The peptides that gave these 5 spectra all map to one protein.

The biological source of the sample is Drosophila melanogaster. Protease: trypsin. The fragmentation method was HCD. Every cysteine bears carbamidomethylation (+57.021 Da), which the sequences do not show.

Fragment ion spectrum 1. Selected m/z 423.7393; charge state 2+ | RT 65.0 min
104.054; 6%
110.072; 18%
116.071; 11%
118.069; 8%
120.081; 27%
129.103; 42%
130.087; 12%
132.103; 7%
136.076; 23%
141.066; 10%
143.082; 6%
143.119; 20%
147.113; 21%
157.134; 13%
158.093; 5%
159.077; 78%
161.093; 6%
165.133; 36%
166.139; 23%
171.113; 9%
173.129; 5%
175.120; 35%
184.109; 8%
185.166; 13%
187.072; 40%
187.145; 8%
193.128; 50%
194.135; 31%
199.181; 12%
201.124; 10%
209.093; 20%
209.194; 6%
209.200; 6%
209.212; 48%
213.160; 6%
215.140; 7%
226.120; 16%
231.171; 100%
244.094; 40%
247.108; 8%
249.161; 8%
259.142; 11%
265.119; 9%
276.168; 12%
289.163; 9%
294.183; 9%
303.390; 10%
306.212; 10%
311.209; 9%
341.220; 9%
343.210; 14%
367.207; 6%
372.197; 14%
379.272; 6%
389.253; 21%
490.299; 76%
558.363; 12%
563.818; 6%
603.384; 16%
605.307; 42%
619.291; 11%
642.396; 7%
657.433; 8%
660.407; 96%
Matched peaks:
175.12 y1 +R
276.17 y2 +T
389.25 y3 +I
490.30 y4 +T
603.38 y5 +L
660.41 y6 +G
187.07 b2 +DA
244.09 b3 +G
158.09 y1-NH3
259.14 y2-NH3
642.40 y6-H2O
159.08 a2
Peptide: DAGLTITR
How sure: almost certain, 99%

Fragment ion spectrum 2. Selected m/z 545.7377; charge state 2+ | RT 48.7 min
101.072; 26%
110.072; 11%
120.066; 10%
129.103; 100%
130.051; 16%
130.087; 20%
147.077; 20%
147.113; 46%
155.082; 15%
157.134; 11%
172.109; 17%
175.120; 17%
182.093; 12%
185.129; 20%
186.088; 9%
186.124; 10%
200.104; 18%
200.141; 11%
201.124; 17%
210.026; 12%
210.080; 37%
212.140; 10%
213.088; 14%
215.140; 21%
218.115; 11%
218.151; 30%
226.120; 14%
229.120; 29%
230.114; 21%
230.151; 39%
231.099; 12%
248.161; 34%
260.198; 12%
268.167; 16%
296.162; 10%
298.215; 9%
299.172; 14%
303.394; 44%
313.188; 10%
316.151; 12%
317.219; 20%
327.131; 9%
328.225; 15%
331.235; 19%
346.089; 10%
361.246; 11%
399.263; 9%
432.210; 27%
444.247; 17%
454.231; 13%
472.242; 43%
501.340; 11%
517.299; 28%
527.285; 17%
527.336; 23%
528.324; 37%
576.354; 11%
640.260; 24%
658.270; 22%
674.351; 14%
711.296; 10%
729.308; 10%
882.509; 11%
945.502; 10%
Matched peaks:
120.07 y1 +T
200.10 b2 +QA
313.19 b3 +I
658.27 b6 +DDD
729.31 b7 +A
230.11 y2-H2O
231.10 y2-NH3
182.09 b2-H2O
296.16 b3-NH3
640.26 b6-H2O
711.30 b7-H2O
101.07 a1
172.11 a2
Peptide: QAIDDDANQT
How sure: almost certain, 99%

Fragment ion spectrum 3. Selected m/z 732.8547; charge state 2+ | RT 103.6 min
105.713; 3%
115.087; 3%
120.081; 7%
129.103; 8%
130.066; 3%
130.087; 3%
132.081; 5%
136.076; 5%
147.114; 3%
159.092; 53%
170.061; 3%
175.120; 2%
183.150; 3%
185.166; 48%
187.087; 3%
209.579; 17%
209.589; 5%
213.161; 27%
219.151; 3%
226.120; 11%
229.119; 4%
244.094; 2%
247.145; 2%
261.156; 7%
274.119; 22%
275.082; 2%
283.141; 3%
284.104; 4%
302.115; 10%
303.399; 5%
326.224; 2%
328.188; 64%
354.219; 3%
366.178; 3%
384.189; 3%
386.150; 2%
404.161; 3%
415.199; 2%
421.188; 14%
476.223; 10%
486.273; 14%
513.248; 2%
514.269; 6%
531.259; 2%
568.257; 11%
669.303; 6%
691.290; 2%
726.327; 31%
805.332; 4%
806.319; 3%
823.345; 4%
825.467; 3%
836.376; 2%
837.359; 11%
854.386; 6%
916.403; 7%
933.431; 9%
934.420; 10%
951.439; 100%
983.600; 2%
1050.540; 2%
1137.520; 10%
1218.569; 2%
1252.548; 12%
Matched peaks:
147.11 y1 +K
261.16 y2 +N
421.19 y3 +C
568.26 y4 +F
669.30 y5 +T
726.33 y6 +G
854.39 y7 +Q
951.44 y8 +P
476.22 y8^2
1137.52 y9 +W
1252.55 y10 +D
213.16 b2 +VL
328.19 b3 +D
514.27 b4 +W
129.10 y1-H2O
130.09 y1-NH3
404.16 y3-NH3
836.38 y7-H2O
837.36 y7-NH3
933.43 y8-H2O
934.42 y8-NH3
185.17 a2
486.27 a4
226.12 int. PQ
229.12 int. LD
274.12 int. DW-CO
275.08 int. CN
283.14 int. PQG
302.12 int. DW
384.19 int. PQGT
415.20 int. LDW
531.26 int. PQGTF
691.29 int. PQGTFC
120.08 Imm-F
159.09 Imm-W
Peptide: VLDWPQGTFCNK
How sure: almost certain, 99%

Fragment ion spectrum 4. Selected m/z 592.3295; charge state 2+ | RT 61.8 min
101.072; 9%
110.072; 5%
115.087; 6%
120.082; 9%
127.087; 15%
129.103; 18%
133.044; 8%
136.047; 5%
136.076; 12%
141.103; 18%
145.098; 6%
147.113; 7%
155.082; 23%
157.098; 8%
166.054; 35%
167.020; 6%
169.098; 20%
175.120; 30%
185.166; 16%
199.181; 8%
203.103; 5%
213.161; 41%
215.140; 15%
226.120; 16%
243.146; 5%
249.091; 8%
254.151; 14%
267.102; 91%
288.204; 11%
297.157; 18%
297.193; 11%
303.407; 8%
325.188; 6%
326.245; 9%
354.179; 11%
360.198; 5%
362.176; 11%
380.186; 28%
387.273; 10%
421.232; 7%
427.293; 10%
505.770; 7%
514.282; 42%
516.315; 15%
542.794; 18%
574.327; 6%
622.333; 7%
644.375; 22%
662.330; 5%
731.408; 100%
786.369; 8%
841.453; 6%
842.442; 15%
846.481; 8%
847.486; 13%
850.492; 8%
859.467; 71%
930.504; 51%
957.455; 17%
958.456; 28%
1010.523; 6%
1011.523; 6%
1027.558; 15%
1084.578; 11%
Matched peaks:
175.12 y1 +R
288.20 y2 +I
387.27 y3 +V
516.32 y4 +E
644.38 y5 +Q
731.41 y6 +S
859.47 y7 +Q
930.50 y8 +A
1027.56 y9 +P
514.28 y9^2
1084.58 y10 +G
542.79 y10^2
157.10 b2 +VG
254.15 b3 +P
325.19 b4 +A
841.45 y7-H2O
842.44 y7-NH3
421.23 y7-H2O^2
1010.52 y9-NH3
505.77 y9-NH3^2
129.10 a2
297.19 a4
127.09 int. GP-CO
141.10 int. PA-CO
155.08 int. GP
169.10 int. PA
185.17 int. VI-CO
213.16 int. VI
226.12 int. GPA
297.16 int. PAQ
354.18 int. GPAQ
101.07 Imm-Q
1011.52 y9-NH3 isotope
Peptide: VGPAQSQEVIR
How sure: almost certain, 99%

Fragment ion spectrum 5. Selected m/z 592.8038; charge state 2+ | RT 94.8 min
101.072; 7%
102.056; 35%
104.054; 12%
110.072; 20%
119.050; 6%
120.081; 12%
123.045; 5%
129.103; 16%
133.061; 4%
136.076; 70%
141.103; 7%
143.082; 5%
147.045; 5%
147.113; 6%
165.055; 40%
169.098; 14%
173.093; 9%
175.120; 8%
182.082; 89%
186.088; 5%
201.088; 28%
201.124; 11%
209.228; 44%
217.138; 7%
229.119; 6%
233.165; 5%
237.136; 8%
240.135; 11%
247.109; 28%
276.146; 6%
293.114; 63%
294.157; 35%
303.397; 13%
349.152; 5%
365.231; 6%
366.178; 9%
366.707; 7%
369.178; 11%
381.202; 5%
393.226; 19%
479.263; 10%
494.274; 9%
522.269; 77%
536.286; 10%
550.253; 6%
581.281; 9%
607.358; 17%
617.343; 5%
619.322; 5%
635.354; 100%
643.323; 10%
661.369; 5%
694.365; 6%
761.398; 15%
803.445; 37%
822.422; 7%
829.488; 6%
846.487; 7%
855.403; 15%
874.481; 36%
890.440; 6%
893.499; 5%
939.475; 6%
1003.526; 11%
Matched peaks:
182.08 y1 +Y
550.25 y5
294.16 b3 +GVH
393.23 b4 +V
522.27 b5 +E
635.35 b6 +I
366.71 b7^2 +P
803.45 b8 +A
874.48 b9 +A
1003.53 b10 +E
293.11 y2-H2O
276.15 b3-H2O
617.34 b6-H2O
129.10 a2
365.23 a4
494.27 a5
607.36 a6
846.49 a9
141.10 int. PA-CO
143.08 int. AA
169.10 int. PA
173.09 int. AE-CO
201.09 int. AE
201.12 int. VE-CO
229.12 int. VE
237.14 int. VH
240.14 int. PAA
366.18 int. HVE
369.18 int. PAAE
479.26 int. HVEI
102.06 Imm-E
110.07 Imm-H
136.08 Imm-Y
Peptide: GVHVEIPAAEY
How sure: almost certain, 99%

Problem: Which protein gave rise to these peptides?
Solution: Electron transfer flavoprotein subunit beta (Etfb, Q8MR58).

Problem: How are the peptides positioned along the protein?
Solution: VGPAQSQEVIR (65-75), GVHVEIPAAEY (85-95), QAIDDDANQT (124-133), VLDWPQGTFCNK (140-151), DAGLTITR (156-163).

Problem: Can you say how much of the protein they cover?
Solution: The peptides include 52 of the 254 residues of the protein (20%).